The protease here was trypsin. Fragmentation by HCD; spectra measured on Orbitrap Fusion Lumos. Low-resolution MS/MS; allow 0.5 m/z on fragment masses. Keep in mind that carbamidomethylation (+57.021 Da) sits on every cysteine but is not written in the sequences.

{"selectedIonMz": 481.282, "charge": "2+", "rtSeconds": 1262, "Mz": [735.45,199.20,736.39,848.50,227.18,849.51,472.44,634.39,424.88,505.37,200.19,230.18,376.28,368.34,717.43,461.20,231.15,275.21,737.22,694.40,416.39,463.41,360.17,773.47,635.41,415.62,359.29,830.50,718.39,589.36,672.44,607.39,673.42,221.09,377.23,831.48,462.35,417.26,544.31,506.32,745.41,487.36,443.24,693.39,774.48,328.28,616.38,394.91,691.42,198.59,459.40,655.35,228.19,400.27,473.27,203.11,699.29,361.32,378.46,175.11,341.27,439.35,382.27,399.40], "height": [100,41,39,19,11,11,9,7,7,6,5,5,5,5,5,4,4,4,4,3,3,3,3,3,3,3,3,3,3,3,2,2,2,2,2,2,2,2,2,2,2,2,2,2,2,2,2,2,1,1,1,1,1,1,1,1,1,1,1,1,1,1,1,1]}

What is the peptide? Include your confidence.
1. IITEETKK 0.99

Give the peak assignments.
a2 = 199.20, b2 = 227.18, y2 = 275.21, y6 2+ = 368.34, y3 = 376.28, y7 2+ = 424.88, prec-H2O 2+ = 472.44, y4 = 505.37, y4 isotope = 506.32, y5 = 634.39, y5 isotope = 635.41, y6-H2O = 717.43, y6 = 735.45, y6 isotope = 736.39, y7-H2O = 830.50, y7 = 848.50, y7 isotope = 849.51